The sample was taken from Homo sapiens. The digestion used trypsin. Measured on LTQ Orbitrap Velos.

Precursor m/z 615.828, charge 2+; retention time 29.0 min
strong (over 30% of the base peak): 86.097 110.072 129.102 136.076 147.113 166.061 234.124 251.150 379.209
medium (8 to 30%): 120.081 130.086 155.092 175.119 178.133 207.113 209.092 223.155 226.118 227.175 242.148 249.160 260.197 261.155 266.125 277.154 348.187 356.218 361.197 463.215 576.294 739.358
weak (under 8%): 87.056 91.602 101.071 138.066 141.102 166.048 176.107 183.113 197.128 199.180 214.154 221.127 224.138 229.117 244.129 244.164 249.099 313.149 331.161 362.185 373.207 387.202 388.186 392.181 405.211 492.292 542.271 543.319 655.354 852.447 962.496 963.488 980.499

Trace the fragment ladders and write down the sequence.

Neutral mass 1229.641 Da (precursor m/z 615.828, 2+).

From the C-terminus, the y series, with water plus one proton (19.018) as its origin:
y1 147.113: +128.095 = K
y2 261.155: +114.042 = N
y3 348.187: +87.032 = S
y4 463.215: +115.028 = D
y5 576.294: +113.079 = L/I
y6 739.358: +163.064 = Y
y7 852.447: +113.089 = L/I
y8 980.499: +128.052 = Q
Last y ion to MH+: 250.15 = perhaps H + L/I (order unknown)

Series: b; read from: N-terminus; start: a proton (1.007):
b2 251.150: +250.143 = perhaps H + L/I (order unknown)
b3 379.209: +128.059 = Q
b4 492.292: +113.083 = L/I
b5 655.354: +163.062 = Y

Putting the steps together: [250.143]QLYLDSNK. This is not a full sequence. Read L as L or I.

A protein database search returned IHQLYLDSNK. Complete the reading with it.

The gap of 250.143 is IH, calculated 250.143.
Whole peptide: calculated 1229.640 Da, measured 1229.641.

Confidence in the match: 0.99
Marked peaks: 147.113 y1 | 261.155 y2 | 348.187 y3 | 463.215 y4 | 576.294 y5 | 739.358 y6 | 852.447 y7 | 980.499 y8 | 251.150 b2 | 379.209 b3 | 492.292 b4 | 655.354 b5 | 129.102 y1-H2O | 130.086 y1-NH3 | 244.129 y2-NH3 | 331.161 y3-NH3 | 962.496 y8-H2O | 963.488 y8-NH3 | 361.197 b3-H2O | 362.185 b3-NH3 | 223.155 a2 | 214.154 int. QL-CO | 229.117 int. LD | 242.148 int. QL | 249.160 int. LY-CO | 266.125 int. HQ | 277.154 int. LY | 392.181 int. YLD | 405.211 int. QLY | 542.271 int. HQLY | 86.097 imm(L/I) | 87.056 imm(N) | 101.071 imm(Q) | 110.072 imm(H) | 136.076 imm(Y)